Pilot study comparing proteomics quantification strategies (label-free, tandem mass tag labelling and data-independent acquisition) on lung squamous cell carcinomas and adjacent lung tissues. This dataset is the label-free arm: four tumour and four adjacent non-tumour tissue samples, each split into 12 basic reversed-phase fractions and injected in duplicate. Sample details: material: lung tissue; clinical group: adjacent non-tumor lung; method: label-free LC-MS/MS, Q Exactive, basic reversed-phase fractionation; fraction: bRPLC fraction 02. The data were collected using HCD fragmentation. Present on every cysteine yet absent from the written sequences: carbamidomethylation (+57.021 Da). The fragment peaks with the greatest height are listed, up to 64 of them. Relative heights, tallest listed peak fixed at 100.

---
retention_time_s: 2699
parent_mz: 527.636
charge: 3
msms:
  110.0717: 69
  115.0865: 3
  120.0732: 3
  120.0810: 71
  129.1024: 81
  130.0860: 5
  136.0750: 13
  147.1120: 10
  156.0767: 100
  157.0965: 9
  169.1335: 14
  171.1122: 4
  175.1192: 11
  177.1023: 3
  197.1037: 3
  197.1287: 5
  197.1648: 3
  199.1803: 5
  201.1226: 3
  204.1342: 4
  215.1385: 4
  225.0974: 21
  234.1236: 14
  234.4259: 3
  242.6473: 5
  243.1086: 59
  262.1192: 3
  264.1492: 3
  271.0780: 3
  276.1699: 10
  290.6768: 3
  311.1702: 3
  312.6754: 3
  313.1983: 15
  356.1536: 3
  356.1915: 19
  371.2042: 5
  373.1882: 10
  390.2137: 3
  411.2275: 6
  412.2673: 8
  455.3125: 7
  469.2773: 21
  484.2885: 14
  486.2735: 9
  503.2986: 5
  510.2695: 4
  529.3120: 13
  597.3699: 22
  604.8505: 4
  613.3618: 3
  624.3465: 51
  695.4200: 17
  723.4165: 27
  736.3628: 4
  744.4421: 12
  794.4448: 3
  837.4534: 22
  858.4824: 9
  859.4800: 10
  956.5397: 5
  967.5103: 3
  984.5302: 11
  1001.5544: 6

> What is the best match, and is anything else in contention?
(carb)-LRVDPVNFKLLSH (confident, 99%)

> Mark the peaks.
- 156.0767: y1
- 243.1086: y2
- 356.1915: y3
- 469.2773: y4
- 597.3699: y5
- 744.4421: y6
- 858.4824: y7
- 157.0965: b1
- 313.1983: b2
- 412.2673: b3
- 264.1492: b4(2+)
- 624.3465: b5
- 312.6754: b5(2+)
- 723.4165: b6
- 837.4534: b7
- 984.5302: b8
- 613.3618: b10(2+)
- 225.0974: y2-H2O
- 290.6768: y5-NH3(2+)
- 510.2695: b4-NH3
- 967.5103: b8-NH3
- 604.8505: b10-NH3(2+)
- 129.1024: a1
- 695.4200: a6
- 169.1335: internal PV-CO
- 197.1287: internal PV
- 201.1226: internal LS
- 234.1236: internal NF-CO
- 262.1192: internal NF
- 276.1699: internal FK
- 311.1702: internal PVN
- 371.2042: internal RVD
- 390.2137: internal NFK
- 503.2986: internal NFKL
- 110.0717: immonium H
- 120.0810: immonium F
- 859.4800: y7 M+1

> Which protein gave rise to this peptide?
Hemoglobin subunit alpha (HBA1, P69905), residues 92 to 104 (other genes whose proteins hold it: 1).

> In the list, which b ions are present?
b1, b2, b3, b4, b5, b6, b7, b8 and b10.

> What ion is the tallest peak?
You are looking at y1 at m/z 156.0767, which corresponds to the last residue (H), charge 1+.